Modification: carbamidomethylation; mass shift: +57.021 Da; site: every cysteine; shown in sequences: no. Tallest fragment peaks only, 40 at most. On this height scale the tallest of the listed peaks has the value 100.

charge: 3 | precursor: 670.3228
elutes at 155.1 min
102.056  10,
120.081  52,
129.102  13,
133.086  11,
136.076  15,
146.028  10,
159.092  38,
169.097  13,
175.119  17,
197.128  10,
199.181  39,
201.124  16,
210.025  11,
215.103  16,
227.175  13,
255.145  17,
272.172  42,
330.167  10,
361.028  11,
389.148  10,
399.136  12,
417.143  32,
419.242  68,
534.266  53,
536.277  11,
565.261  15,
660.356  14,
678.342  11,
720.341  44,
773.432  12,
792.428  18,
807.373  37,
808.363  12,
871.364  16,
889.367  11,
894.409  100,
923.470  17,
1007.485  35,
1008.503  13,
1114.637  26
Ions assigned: y1+ +R = 175.12; y2+ +P = 272.17; y3+ +F = 419.24; y4+ +D = 534.27; y5+ +W = 720.34; y6+ +S = 807.37; y7+ +S = 894.41; y8+ +L = 1007.49; b2+ +VD = 215.10; b8+ = 889.37; y2-NH3+ = 255.15; b8-H2O+ = 871.36; int LL-CO = 199.18; int SL = 201.12; int LL = 227.18; int DLT = 330.17; int SWD = 389.15; Imm-E = 102.06; Imm-F = 120.08; Imm-W = 159.09
Assignment: VDLTDEESLLSSWDFPR
ID confidence: 99%
PTMs: none; Formula: C89H133N21O32; Calculated monoisotopic mass: 2007.9426 Da; Mass error: +2.0 ppm; Backbone bonds with an ion: 10 of 16; Protein match: Melanoma-associated antigen B2 (MAGEB2, O15479); Residues whose order the peaks leave open: V1-D2, L3-S8

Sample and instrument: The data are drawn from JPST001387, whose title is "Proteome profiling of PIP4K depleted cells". The sample was sourced from Homo sapiens. Sample details: strain: U2OS; material: cells. Enzymatic digestion was performed using trypsin. Spectra from Q Exactive.